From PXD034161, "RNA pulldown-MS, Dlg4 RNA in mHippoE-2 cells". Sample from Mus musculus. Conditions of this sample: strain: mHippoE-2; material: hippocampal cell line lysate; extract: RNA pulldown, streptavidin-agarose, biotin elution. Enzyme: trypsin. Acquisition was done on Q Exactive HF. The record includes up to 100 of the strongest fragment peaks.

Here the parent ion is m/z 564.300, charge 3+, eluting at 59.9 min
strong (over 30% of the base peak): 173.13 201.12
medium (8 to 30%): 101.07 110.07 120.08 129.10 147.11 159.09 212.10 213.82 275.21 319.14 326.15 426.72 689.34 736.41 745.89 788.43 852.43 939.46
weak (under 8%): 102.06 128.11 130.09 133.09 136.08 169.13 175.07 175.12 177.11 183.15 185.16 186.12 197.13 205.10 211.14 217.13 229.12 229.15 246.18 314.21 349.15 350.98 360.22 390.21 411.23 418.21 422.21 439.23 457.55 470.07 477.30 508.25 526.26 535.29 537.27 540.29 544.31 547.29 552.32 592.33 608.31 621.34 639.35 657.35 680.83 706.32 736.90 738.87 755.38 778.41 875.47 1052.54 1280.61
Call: TVLPNNLSPFAM(+15.99)DKK
Posterior probability: 0.99
Calculated mass: 1689.8760 Da
Backbone bonds with an ion: 10 of 14
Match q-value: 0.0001
Protein: Histone acetyltransferase p300 (Ep300, B2RWS6)
Location: 279-293
Species: Mus musculus
Order taken from the database: T1-V2, P4-N6, M12-D13
Marked peaks: 120.08 Imm-F, 129.10 y1-H2O, 130.09 y1-NH3, 147.11 y1, 173.13 a2, 183.15 internal LP-CO, 201.12 b2, 211.14 internal LP, 212.10 internal PN, 275.21 y2, 314.21 b3, 326.15 internal PNN, 418.21 y7-NH3++, 426.72 y7++, 439.23 internal LPNN, 526.26 internal PNNLS, 537.27 y4, 544.31 y5-CH4SO, 608.31 y5, 621.34 b6-H2O, 639.35 b6, 657.35 y12-CH4SO++, 680.83 y12-NH3++, 689.34 y12++, 745.89 y13++, 755.38 y6, 788.43 y7-CH4SO, 852.43 y7, 875.47 y8-CH4SO, 939.46 y8, 1052.54 y9